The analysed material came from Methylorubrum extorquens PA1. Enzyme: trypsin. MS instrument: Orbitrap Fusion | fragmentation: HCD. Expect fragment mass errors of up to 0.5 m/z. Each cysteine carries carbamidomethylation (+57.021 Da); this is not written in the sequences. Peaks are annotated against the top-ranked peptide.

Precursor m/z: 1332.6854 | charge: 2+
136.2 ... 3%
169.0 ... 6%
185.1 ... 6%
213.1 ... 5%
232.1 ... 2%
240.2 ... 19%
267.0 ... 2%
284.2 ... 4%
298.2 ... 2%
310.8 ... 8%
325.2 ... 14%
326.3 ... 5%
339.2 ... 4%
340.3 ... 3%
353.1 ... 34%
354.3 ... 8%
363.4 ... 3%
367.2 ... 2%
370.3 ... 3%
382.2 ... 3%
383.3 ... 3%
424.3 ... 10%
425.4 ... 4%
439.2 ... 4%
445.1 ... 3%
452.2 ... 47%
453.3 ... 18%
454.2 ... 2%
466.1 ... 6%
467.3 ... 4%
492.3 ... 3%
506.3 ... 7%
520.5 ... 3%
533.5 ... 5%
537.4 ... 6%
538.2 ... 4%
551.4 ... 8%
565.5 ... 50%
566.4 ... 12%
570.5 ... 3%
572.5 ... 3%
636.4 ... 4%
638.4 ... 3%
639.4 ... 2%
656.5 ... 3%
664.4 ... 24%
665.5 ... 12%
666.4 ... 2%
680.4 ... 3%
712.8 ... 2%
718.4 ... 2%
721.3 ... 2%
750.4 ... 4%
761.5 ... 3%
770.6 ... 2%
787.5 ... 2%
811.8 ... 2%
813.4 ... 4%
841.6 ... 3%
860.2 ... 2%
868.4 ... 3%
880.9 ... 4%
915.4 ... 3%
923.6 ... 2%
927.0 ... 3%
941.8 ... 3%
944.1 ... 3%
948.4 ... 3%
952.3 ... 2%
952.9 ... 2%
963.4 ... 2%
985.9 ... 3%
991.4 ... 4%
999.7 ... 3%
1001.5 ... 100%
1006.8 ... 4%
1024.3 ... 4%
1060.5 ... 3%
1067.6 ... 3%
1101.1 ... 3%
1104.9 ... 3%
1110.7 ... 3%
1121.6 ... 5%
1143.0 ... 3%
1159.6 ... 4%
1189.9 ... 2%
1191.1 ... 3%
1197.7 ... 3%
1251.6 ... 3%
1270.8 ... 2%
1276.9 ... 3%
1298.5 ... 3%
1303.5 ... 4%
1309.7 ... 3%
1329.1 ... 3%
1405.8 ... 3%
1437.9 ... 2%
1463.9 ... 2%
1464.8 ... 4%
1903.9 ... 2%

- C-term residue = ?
  Arginine, symbol R.

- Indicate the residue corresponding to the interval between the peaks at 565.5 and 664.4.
  A residue mass of 99.1, that of valine (V), matches the observed gap of 98.9.

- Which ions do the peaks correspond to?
  185.1 → a2
213.1 → b2
232.1 → y2
353.1 → a4
424.3 → a5
452.2 → b5
453.3 → b5 isotope
537.4 → a6
565.5 → b6
566.4 → b6 isotope
636.4 → a7
664.4 → b7
665.5 → b7 isotope
761.5 → b8
1251.6 → y11
1903.9 → y17

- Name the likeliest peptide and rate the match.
  IVPAAIVPPDEVPDDEFPMVLSTGR
Chance of being right: 0.98

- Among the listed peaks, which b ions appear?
  b2, b5, b6, b7 and b8.

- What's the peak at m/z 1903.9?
  m/z 1903.9 = y17; the last 17 residues (PDEVPDDEFPMVLSTGR), charge 1+.

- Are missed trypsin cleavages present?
  No site was missed.

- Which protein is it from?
  Tungsten-containing formate dehydrogenase alpha subunit (Q8KTI7), residues 851 to 875; number of other genes with the same peptide: 1.